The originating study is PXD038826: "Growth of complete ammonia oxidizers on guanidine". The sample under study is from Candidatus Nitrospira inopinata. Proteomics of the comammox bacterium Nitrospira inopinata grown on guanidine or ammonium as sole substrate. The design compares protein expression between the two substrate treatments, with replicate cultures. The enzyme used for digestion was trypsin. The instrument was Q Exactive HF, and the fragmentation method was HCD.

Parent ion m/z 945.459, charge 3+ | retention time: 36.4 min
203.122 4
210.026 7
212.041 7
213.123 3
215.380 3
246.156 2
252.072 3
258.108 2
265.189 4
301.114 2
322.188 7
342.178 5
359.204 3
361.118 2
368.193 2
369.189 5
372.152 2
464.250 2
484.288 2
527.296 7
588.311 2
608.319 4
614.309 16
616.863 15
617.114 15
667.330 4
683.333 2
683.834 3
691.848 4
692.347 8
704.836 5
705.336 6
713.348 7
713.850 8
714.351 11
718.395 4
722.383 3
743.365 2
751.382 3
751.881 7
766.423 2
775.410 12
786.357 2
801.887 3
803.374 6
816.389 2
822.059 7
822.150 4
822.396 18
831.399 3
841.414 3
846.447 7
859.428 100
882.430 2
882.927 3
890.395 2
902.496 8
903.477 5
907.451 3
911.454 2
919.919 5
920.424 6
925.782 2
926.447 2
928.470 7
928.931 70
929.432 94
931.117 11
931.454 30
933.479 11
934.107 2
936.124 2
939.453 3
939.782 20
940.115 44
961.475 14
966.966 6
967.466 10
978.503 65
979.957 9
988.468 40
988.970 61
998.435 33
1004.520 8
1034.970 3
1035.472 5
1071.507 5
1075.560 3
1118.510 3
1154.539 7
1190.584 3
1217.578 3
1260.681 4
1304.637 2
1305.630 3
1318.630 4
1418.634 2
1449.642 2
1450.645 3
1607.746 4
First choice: (+43.01)-VLDRPAAPDPSWSGDRPDPGTSSAPSR
ID confidence: long shot, 35%
Measured neutral mass: 2833.355 Da
Ion assignments: 859.43 is y9; 929.43 is y18^2 iso1; 928.93 is y18^2; 978.50 is b9; 988.97 is b18^2 iso1; 940.12 is precursor-NH3^3 iso1; 988.47 is b18^2; 939.78 is precursor-NH3^3; 822.40 is y24^3 iso1; 614.31 is y12^2; 961.48 is b9-NH3; 979.96 is b18-NH3^2; 822.06 is y24^3; 527.30 is b4; 1154.54 is y23^2; 846.45 is b8-NH3; 920.42 is y18-NH3^2; 342.18 is y3-NH3; 1071.51 is y11; 919.92 is y18-H2O^2; 369.19 is internal DRP; 1035.47 is y20^2 iso1; 1607.75 is b15; 939.45 is precursor-H2O^3; 1075.56 is b10; 841.41 is y9-H2O; 882.93 is b16^2 iso1; 359.20 is y3; 1034.97 is y20^2; 882.43 is b16^2; 766.42 is b7